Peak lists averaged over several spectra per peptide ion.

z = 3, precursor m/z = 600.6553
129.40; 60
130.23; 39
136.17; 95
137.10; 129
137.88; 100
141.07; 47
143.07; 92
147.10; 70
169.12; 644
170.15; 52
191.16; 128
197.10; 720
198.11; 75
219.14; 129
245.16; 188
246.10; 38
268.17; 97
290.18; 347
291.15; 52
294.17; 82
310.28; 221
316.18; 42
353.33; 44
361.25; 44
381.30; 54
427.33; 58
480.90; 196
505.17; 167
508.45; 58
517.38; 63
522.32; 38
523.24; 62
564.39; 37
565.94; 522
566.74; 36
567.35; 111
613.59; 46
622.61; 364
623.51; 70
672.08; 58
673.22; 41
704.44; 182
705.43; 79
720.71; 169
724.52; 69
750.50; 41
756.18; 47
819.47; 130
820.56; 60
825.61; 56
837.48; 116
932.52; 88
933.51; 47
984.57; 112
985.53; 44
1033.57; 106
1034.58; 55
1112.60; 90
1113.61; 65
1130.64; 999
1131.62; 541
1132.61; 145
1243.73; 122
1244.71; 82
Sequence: AAFAPVLPTLDHC[+57.0215]LFK
Probability: 0.99
Other candidates: none
Molecular formula: C85H130N20O21S; Monoisotopic mass: 1798.9440 Da; Share of listed intensity explained: 53%; Backbone bonds with an ion: 13 of 15; Residues whose order the peaks leave open: C13-L14
Assignments: 147.10 (y1), 294.17 (y2), 567.35 (y4), 704.44 (y5), 819.47 (y6), 932.52 (y7), 1033.57 (y8), 517.38 (y8^2+), 1130.64 (y9), 565.94 (y9^2+), 1243.73 (y10), 622.61 (y10^2+), 672.08 (y11^2+), 720.71 (y12^2+), 480.90 (y12^3+), 756.18 (y13^2+), 143.07 (b2), 290.18 (b3), 361.25 (b4), 508.45 (y8-H2O^2+), 1112.60 (y9-H2O), 705.43 (y5 isotope), 933.51 (y7 isotope), 1034.58 (y8 isotope), 1131.62 (y9 isotope), 1244.71 (y10 isotope)

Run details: organism=Zea mays. Ions fragmented via HCD. Low-resolution MS/MS; allow 0.5 m/z on fragment masses.